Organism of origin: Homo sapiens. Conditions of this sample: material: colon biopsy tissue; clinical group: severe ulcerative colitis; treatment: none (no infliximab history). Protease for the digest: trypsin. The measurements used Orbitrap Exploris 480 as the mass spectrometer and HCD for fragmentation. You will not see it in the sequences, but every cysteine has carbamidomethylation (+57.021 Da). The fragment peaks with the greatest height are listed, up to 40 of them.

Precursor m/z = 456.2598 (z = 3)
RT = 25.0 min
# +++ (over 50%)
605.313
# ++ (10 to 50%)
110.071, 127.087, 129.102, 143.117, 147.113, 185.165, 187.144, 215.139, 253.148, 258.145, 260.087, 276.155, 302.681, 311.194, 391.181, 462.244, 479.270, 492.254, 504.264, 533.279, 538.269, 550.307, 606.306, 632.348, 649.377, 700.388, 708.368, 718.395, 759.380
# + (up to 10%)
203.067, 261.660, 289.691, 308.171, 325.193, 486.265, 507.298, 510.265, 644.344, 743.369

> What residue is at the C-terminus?
Lysine, symbol K.

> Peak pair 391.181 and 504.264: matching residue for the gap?
The separation is 113.083, consistent with leucine or isoleucine (L/I) at residue mass 113.084.

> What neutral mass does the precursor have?
1365.758 Da, which is the difference m/z − 1.00728 multiplied by 3.

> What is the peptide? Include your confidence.
AVHK(+43.01)AVLTIDEK [strong]

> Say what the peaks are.
605.313 -> y5, 649.377 -> b6, 550.307 -> b5, 276.155 -> y2, 718.395 -> y6, 391.181 -> y3, 533.279 -> b5-NH3, 632.348 -> b6-NH3, 504.264 -> y4, 258.145 -> y2-H2O, 143.117 -> a2, 187.144 -> int LT-CO, 147.113 -> y1, 462.244 -> b4-NH3, 129.102 -> y1-H2O, 479.270 -> b4, 700.388 -> y6-H2O, 215.139 -> int LT, 110.071 -> imm H, 325.193 -> b6²⁺, 308.171 -> b3

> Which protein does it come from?
Alpha-1-antitrypsin (SERPINA1, P01009), residues 356 to 367.